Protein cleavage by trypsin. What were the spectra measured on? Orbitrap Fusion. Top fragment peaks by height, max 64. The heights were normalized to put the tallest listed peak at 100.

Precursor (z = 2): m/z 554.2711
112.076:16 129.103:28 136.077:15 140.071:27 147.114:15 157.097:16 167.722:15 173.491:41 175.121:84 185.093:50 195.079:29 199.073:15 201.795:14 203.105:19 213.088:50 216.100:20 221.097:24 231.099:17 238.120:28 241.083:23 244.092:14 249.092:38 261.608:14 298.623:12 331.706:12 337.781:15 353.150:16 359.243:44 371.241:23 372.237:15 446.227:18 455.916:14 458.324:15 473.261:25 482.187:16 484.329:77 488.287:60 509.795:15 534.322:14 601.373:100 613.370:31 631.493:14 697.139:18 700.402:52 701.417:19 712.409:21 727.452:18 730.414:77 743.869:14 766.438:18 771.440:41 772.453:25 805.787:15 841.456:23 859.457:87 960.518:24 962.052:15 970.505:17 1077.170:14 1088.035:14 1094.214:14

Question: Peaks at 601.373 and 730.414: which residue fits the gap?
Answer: Subtraction gives 129.041, which matches the residue mass of glutamate (E) (129.043).

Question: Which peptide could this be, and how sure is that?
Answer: M(ox)TEELEALR (0.99)

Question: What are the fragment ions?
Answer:
ion	m/z
y1	175.121
y3	359.243
y4	488.287
y5	601.373
y6	730.414
y7	859.457
y8	960.518
b2	249.092
y6-H2O	712.409
y7-H2O	841.456
b2-CH4SO	185.093
a2	221.097

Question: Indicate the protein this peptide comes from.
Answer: Serine/threonine-protein kinase MRCK alpha (CDC42BPA, Q5VT25), residues 845 to 853; number of other genes with the same peptide: 1.

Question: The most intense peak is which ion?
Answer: m/z 601.373 is due to y5, that is, the last 5 residues (LEALR), charge 1+.

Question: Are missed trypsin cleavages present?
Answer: No site was missed.